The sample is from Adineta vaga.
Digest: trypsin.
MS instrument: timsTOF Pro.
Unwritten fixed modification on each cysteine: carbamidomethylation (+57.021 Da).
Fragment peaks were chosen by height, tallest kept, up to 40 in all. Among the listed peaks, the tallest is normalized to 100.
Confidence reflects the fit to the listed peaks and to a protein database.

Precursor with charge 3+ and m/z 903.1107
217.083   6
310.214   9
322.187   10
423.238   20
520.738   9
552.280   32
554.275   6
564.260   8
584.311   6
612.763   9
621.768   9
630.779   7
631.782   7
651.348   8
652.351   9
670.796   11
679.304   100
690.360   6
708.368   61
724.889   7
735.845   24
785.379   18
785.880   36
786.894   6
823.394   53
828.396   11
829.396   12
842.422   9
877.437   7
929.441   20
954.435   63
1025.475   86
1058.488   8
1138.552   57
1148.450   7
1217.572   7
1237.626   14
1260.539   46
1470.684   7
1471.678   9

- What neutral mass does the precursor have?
  Applying (m/z − 1.00728) × 3 yields 2706.310 Da.

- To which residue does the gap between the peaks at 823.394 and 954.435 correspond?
  Here the gap is 131.041, a match for methionine (M) with its residue mass of 131.040.

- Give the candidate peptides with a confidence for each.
  IPFYGSYTESDPLVIAMDGVETFR (98%)

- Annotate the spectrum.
  217.083 internal ES
310.214 internal PLV
322.187 y2
423.238 y3
552.280 y4
651.348 y5
690.360 y6-18
708.368 y6
823.394 y7
828.396 b7
829.396 b7 iso1
929.441 b8
954.435 y8
1025.475 y9
1058.488 b9
1138.552 y10
1237.626 y11
1260.539 b11
1470.684 b13
1471.678 b13 iso1

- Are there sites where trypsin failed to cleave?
  None were missed.

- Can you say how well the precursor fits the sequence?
  +8.0 ppm, based on a calculated m/z of 903.1035.

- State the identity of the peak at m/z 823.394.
  mz=823.394; ion=y7; description=the last 7 residues (DGVETFR), charge 1+

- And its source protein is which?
  Signal recognition particle 54 kDa protein (EDS130_LOCUS18280, A0A814REX9, Adineta ricciae), residues 157 to 180; it is shared, with other genes numbering 5.